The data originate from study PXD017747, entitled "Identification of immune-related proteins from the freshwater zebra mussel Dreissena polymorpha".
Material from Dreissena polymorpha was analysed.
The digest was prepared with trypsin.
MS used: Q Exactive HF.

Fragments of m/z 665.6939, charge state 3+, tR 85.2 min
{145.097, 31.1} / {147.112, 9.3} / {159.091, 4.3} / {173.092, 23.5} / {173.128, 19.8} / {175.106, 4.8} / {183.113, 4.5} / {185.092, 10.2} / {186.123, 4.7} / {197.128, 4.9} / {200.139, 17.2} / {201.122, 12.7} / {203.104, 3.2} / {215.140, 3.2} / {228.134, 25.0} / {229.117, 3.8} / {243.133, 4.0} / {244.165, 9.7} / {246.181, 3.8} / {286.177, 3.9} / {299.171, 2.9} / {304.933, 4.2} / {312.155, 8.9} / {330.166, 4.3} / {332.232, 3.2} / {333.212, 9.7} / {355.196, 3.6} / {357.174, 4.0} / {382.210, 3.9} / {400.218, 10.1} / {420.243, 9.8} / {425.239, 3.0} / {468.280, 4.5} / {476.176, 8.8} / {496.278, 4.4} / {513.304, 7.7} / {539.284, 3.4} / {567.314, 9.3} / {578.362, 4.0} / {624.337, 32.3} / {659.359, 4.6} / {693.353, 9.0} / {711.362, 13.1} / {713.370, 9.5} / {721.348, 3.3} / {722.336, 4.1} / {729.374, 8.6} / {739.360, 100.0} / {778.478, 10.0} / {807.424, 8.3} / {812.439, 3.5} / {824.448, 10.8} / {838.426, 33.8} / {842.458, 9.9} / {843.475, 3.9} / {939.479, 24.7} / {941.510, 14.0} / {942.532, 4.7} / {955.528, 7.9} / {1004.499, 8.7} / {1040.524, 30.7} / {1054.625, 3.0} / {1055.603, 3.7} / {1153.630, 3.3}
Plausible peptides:
1. TALNIESLITTVN(+0.98)GFSSVK (99%)
PTMs: deamidation on N13
Monoisotopic mass: 1994.0572 Da
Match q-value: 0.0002
Precursor neutral mass: 1994.060 Da
Order not shown by the fragments: T1-A2, E6-S7
Fragment matches: 147.112 (y1 +K), 246.181 (y2 +V), 333.212 (y3 +S), 420.243 (y4 +S), 567.314 (y5 +F), 624.337 (y6 +G), 739.360 (y7 +N(+0.98)), 838.426 (y8 +V), 939.479 (y9 +T), 1040.524 (y10 +T), 173.092 (b2 +TA), 286.177 (b3 +L), 400.218 (b4 +N), 513.304 (b5 +I), 729.374 (b7 +ES), 842.458 (b8 +L), 955.528 (b9 +I), 721.348 (y7-H2O), 722.336 (y7-NH3), 382.210 (b4-H2O), 496.278 (b5-NH3), 711.362 (b7-H2O), 824.448 (b8-H2O), 145.097 (a2), 173.128 (int(SL-CO)), 175.106 (int(TT-CO)), 183.113 (int(SL-H2O)), 185.092 (int(TT-H2O)), 197.128 (int(IT-H2O)), 200.139 (int(LN-CO)), 201.122 (int(SL)), 203.104 (int(TT)), 215.140 (int(IT)), 228.134 (int(LN)), 243.133 (int(IE)), 299.171 (int(ALN)), 312.155 (int(IES-H2O)), 330.166 (int(IES)), 357.174 (int(NIE))